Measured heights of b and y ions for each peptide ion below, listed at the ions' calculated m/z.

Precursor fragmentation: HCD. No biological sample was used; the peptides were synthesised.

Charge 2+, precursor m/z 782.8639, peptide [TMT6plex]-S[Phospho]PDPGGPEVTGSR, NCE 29
175.119 7 y1
319.172 3 y3
397.169 55 b1
420.220 4 y4
478.743 2 y10++
519.289 7 y5
609.248 76 b3
745.384 3 y7
763.323 2 b5
802.405 3 y8
820.344 3 b6
859.427 2 y9
956.480 100 y10
1046.439 2 b8
1168.559 16 y12

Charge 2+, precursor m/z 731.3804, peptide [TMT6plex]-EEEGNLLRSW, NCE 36
205.097 16 y1
292.129 22 y2
359.213 31 b1
448.230 10 y3
488.255 28 b2
561.314 8 y4
585.819 44 b8++
617.298 30 b3
629.335 17 b9++
674.319 19 b4
788.362 100 b5
845.463 30 y7
901.446 55 b6
974.505 18 y8
1014.531 18 b7
1103.548 24 y9

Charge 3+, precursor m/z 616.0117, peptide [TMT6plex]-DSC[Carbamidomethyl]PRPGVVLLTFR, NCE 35
175.119 100 y1
322.187 7 y2
345.197 59 b1
423.210 73 b5++
432.229 11 b2
501.311 9 y9++
536.319 18 y4
549.782 18 b8++
592.260 62 b3
599.316 48 b9++
627.888 14 y11++
649.403 30 y5
655.858 67 b10++
707.903 8 y12++
712.400 53 b11++
748.472 20 y6
751.419 86 y13++
762.924 41 b12++
836.458 18 b13++
904.561 13 y8
1001.614 70 y9

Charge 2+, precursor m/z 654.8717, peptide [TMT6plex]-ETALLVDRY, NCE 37
182.081 9 y1
338.182 72 y2
359.213 26 b1
453.209 6 y3
460.260 19 b2
531.298 42 b3
564.335 33 b8++
644.382 100 b4
665.362 7 y5
757.466 81 b5
778.446 8 y6
849.483 16 y7
856.534 25 b6
950.531 30 y8
971.561 61 b7

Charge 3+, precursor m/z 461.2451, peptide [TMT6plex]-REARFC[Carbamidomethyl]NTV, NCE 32
118.086 33 y1
193.639 10 b1++
219.134 25 y2
258.161 11 b2++
371.730 13 b4++
445.264 26 b5++
525.279 17 b6++
582.301 100 b7++
632.825 33 b8++
867.414 6 y7

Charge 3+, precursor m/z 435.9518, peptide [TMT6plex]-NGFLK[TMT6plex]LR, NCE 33
175.119 52 y1
288.203 3 y2
323.234 2 y3++
344.213 5 b1
379.776 2 y4++
401.235 16 b2
453.310 1 y5++
481.821 10 y6++
509.826 100 b5++
548.303 24 b3
566.368 40 b6++
661.387 4 b4
962.635 1 y6

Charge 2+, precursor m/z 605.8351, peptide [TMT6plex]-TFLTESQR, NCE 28
175.119 67 y1
331.218 33 b1
390.210 100 y3
821.461 33 b5

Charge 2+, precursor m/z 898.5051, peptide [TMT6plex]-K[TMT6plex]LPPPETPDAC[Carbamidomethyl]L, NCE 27
292.133 30 y2
363.170 5 y3
560.860 23 b6++
575.249 61 y5
587.428 28 b1
611.384 52 b7++
659.910 1 b8++
676.297 16 y6
700.512 100 b2
717.424 78 b9++
752.942 63 b10++
797.565 12 b3
832.958 51 b11++
894.618 1 b4
902.392 7 y8
999.445 14 y9
1096.498 41 y10
1120.713 17 b6
1209.582 3 y11
1221.761 41 b7
1433.840 4 b9
1504.878 6 b10

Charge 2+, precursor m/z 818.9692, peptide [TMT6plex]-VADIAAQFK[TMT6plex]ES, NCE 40
329.239 36 b1
400.276 19 b2
515.303 100 b3
592.350 16 y3
628.387 23 b4
699.424 27 b5
701.927 5 b9++
739.419 18 y4
766.448 4 b10++
770.461 16 b6
867.477 8 y5
898.520 14 b7
938.514 10 y6
1009.552 8 y7
1045.588 5 b8
1122.636 7 y8
1237.663 2 y9
1308.700 4 y10

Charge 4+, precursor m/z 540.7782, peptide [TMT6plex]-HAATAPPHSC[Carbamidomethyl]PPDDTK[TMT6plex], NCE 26
219.637 24 b2++
239.165 8 y2++
255.155 49 b3++
305.679 54 b4++
341.198 24 b5++
367.229 16 b1
376.276 68 y1
402.719 8 y5++
420.543 57 b10+++
451.245 84 y6++
452.894 11 b11+++
477.323 43 y2
509.303 27 b3
523.587 11 b13+++
531.260 16 y7++
592.350 65 y3
610.351 14 b4
630.311 100 b10++
681.388 24 b5
707.377 27 y4
740.359 86 y11++
784.878 19 b13++
804.430 19 y5
826.401 14 y13++
842.391 19 b14++

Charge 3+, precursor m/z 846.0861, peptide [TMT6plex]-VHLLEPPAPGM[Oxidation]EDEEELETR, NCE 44
175.119 21 y1
233.652 8 b2++
276.167 19 y2
290.194 7 b3++
329.239 51 b1
346.736 2 b4++
405.209 5 y3
411.258 3 b5++
459.784 3 b6++
466.298 100 b2
518.293 10 y4
579.382 43 b3
647.336 8 y5
692.466 17 b4
776.378 7 y6
821.508 12 b5
905.421 14 y7
918.561 2 b6
1020.448 7 y8
1149.491 4 y9

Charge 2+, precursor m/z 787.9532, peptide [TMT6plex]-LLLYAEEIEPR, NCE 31
175.119 7 y1
272.172 100 y2
343.254 36 b1
401.214 3 y3
456.338 30 b2
514.298 15 y4
569.422 25 b3
643.341 10 y5
732.486 12 b4
772.384 3 y6
803.523 9 b5
843.421 9 y7
932.565 9 b6
1006.484 13 y8
1061.608 16 b7
1119.568 10 y9
1174.692 8 b8
1232.652 15 y10
1303.735 18 b9

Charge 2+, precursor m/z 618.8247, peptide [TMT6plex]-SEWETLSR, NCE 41
175.119 97 y1
262.151 17 y2
317.202 29 b1
375.235 10 y3
446.245 66 b2
476.283 50 y4
605.325 12 y5
632.324 61 b3
761.367 100 b4
791.405 42 y6
862.414 69 b5
920.447 11 y7
975.498 13 b6

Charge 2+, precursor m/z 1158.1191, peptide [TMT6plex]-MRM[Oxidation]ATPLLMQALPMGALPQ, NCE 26
147.076 3 y1
244.129 67 y2
357.213 10 y3
713.365 33 y7
745.398 10 b11++
801.940 31 b12++
826.449 5 y8
836.432 5 b5
915.987 5 b14++
944.498 8 b15++
980.016 41 b16++
1036.558 100 b17++
1085.084 3 b18++
1489.789 3 b11
1602.873 15 b12